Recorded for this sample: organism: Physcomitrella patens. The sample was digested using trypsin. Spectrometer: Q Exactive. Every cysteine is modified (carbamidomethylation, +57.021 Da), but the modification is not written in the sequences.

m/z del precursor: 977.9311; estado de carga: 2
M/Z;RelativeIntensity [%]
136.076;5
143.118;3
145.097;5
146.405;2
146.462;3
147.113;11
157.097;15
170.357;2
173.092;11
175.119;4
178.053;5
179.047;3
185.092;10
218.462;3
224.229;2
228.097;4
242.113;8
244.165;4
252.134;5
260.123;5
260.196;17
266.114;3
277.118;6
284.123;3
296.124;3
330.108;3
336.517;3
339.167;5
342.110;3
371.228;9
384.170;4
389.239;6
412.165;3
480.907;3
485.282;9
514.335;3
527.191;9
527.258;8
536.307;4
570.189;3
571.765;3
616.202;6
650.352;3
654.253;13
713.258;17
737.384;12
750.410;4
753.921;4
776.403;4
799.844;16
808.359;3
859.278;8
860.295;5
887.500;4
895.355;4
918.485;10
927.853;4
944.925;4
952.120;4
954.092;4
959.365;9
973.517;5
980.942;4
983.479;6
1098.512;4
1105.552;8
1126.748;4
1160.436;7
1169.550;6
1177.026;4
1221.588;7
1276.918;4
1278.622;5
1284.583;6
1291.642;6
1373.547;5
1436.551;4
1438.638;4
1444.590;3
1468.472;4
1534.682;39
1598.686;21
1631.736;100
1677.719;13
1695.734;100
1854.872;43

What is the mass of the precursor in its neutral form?
That works out to 1953.848 Da: (m/z − 1.00728) × 2.

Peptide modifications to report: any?
Yes, record oxidation on M11.

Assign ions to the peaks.
y1+ (147.113) | y2+ (260.196) | y3+ (389.239) | y4+ (536.307) | y5+ (650.352) | y6+ (737.384) | y8+ (983.479) | y9+ (1098.512) | y10+ (1169.550) | y11+ (1284.583) | y14+ (1598.686) | y14++ (799.844) | y15+ (1695.734) | b2+ (173.092) | b3+ (260.123) | y3-H2O+ (371.228) | y10-CH4SO+ (1105.552) | y14-CH4SO+ (1534.682) | y15-CH4SO+ (1631.736) | y15-H2O+ (1677.719) | b3-H2O+ (242.113) | b4-H2O+ (339.167) | a2+ (145.097) | internal PPG (252.134) | internal PPGC (412.165) | internal PPGCD (527.191) | internal PGCDAD (616.202)

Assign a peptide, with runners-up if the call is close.
TASPPGCDADM(+15.99)VSNFELK
Chance of being right: 0.99

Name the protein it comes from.
GS catalytic domain-containing protein (LOC112291400, A0A2K1JIC3, Physcomitrium patens), residues 794 to 811; it is shared, with other genes numbering 1.

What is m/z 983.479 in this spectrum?
The m/z 983.479 peak is y8+, meaning the last 8 residues (MVSNFELK), charge 1+.

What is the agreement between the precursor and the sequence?
From the calculated m/z, 977.9297, an error of +1.4 ppm follows.

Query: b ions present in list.
b2 and b3.